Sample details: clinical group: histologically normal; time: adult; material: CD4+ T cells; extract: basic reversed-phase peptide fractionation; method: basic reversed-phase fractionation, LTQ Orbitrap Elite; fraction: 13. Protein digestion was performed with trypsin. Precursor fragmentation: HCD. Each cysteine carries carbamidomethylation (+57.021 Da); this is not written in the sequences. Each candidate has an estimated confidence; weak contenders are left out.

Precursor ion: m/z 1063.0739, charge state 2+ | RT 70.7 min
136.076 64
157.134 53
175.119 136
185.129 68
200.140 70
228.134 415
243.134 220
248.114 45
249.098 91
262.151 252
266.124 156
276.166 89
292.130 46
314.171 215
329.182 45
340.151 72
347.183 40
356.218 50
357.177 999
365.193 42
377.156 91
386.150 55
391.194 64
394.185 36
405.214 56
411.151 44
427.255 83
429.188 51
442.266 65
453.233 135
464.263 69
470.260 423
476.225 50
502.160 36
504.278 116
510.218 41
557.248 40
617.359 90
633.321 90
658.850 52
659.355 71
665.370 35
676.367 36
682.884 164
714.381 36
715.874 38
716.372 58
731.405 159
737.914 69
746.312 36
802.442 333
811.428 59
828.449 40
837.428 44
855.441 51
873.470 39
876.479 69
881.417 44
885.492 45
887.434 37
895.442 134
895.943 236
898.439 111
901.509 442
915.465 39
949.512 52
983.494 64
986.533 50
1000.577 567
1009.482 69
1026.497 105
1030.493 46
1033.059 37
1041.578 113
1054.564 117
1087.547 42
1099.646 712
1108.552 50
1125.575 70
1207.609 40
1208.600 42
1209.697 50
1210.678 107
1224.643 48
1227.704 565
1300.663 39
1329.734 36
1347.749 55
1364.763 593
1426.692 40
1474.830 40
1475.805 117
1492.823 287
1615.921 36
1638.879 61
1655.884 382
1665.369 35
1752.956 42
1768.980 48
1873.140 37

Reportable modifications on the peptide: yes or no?
Yes, the peptide has carbamylation on the N-terminus.

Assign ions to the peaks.
| m/z | ion |
|---|---|
| 136.076 | imm Y |
| 175.119 | y1 |
| 200.140 | a2 |
| 228.134 | b2 |
| 243.134 | internal LE |
| 262.151 | y2 |
| 266.124 | internal QH |
| 292.130 | internal YQ |
| 329.182 | a3 |
| 356.218 | internal LEI |
| 357.177 | b3 |
| 365.193 | internal HQV |
| 391.194 | y3 |
| 394.185 | internal QHQ |
| 405.214 | internal IYQ |
| 429.188 | internal YQH |
| 442.266 | a4 |
| 464.263 | internal HQVV |
| 470.260 | b4 |
| 504.278 | y4 |
| 557.248 | internal YQHQ |
| 617.359 | y5 |
| 633.321 | b5 |
| 682.884 | y12^2+ |
| 714.381 | y6-NH3 |
| 731.405 | y6 |
| 737.914 | y13-H2O^2+ |
| 802.442 | y7 |
| 828.449 | y14^2+ |
| 876.479 | y15-NH3^2+ |
| 881.417 | b7-NH3 |
| 898.439 | b7 |
| 901.509 | y8 |
| 949.512 | y16^2+ |
| 1000.577 | y9 |
| 1009.482 | b8-NH3 |
| 1026.497 | b8 |
| 1054.564 | p-NH3^2+ |
| 1099.646 | y10 |
| 1125.575 | b9 |
| 1207.609 | b10-NH3 |
| 1209.697 | y11-H2O |
| 1210.678 | y11-NH3 |
| 1224.643 | b10 |
| 1227.704 | y11 |
| 1347.749 | y12-NH3 |
| 1364.763 | y12 |
| 1475.805 | y13-NH3 |
| 1492.823 | y13 |
| 1655.884 | y14 |
| 1768.980 | y15 |

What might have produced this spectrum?
(+43.01)-ALEIYQHQVVVANILESR (99%)

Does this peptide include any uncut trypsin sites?
Missed cleavages: none.

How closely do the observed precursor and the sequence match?
From the calculated m/z, 1063.0737, an error of +0.2 ppm follows.

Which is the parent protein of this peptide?
Phosphopantothenate--cysteine ligase (PPCS, Q9HAB8), residues 246 to 263.

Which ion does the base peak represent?
The peak at m/z 357.177 is b3: the first 3 residues (ALE), charge 1+.